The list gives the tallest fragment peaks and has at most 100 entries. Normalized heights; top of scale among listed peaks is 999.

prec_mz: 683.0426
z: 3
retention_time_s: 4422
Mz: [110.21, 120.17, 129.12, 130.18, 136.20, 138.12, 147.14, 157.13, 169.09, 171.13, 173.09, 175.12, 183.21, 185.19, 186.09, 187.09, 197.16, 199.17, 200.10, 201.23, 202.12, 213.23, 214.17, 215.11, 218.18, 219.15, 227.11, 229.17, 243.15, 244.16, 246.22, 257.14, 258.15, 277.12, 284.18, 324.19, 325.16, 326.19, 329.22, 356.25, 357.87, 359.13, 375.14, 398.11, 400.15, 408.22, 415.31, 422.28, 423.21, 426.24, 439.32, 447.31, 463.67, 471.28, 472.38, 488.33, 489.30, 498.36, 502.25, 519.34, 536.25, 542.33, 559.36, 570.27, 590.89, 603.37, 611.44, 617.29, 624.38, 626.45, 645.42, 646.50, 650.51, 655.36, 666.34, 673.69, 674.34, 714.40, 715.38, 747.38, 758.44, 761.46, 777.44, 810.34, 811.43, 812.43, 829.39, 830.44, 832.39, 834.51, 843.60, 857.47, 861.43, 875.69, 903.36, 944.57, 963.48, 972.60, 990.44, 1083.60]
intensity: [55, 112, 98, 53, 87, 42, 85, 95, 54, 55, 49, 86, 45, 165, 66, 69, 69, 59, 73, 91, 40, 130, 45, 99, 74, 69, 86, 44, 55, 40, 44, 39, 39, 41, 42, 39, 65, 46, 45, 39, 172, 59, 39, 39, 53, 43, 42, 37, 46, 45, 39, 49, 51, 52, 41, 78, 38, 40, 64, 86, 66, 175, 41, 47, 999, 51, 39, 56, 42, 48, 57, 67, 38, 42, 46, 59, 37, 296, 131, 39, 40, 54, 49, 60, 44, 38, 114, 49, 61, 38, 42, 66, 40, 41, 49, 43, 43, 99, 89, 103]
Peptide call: KNYLPVQTISAADAETVVK, probability 0.99
Molecular formula: C91H151N23O30
Theoretical neutral mass: 2046.0997 Da
Backbone bonds with an ion: 9 of 18
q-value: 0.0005
Protein match: Putative virion structural protein 26 (SPN3US_0259, G5DF02)
Location: 144-162
Protein's organism: Salmonella phage
Neutral mass: 2046.106 Da
Labelled peaks: 215.11: a2, 972.60: y10-H2O, 129.12: y1-H2O, 990.44: y10, 136.20: immonium Y, 519.34: b4, 147.14: y1, 646.50: y6, 832.39: y8, 243.15: b2, 761.46: y7, 246.22: y2, 944.57: b8

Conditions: Organism: Salmonella phage SPN3US. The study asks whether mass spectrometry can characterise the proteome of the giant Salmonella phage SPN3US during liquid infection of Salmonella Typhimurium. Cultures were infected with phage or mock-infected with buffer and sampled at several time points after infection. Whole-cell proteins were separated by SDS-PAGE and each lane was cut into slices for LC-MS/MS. The sample: material: cells; medium: M9CA medium with glucose. The proteins underwent trypsin digestion. Measured on Orbitrap Fusion Lumos. Fragment tolerance: 0.5 m/z.